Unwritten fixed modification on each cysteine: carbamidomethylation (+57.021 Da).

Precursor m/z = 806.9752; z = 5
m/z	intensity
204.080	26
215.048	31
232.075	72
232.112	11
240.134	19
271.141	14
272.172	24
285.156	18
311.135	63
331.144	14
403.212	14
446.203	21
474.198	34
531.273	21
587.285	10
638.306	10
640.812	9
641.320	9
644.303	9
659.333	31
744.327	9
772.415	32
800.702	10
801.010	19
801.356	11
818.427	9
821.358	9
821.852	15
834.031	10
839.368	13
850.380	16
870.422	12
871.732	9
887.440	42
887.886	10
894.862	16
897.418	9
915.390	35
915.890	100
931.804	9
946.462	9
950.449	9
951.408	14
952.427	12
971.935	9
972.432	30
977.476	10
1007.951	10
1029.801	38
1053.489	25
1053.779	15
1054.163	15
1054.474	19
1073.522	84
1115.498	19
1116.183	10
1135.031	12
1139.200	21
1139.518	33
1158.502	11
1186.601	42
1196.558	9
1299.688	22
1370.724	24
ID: ACVN[Deamidated]GIAWAPHSSCHICTAADDHQALIWDIQQMPR (70%); ACVNGIAWAPHSSCHICTAADDHQALIWDIQQMPR selected as M+1 (25%)
Deamidation and a 13C precursor both add about 1 Da.
From protein: DDB1- and CUL4-associated factor 7 (DCAF7, P61962)
Location: 267-301
Fragment ions (best match): 272.17 y2, 403.21 y3, 531.27 y4, 659.33 y5, 772.42 y6, 887.44 y7, 1073.52 y8, 1186.60 y9, 1299.69 y10, 1370.72 y11, 818.43 y13^2, 1135.03 y19^2, 1029.80 y26^3, 1053.49 y27^3, 1115.50 y28^3, 1139.20 y29^3, 232.08 b2, 331.14 b3, 870.42 y7-NH3, 204.08 a2

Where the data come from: Sampled organism(s): Homo sapiens. The sample: run type: fraction series; material: cell lysate tryptic digest; method: 2D SCX-RP UHPLC-MS/MS, short gradients; fraction: SCX 500 mM salt step. Cleaved with trypsin. Frag. method: HCD.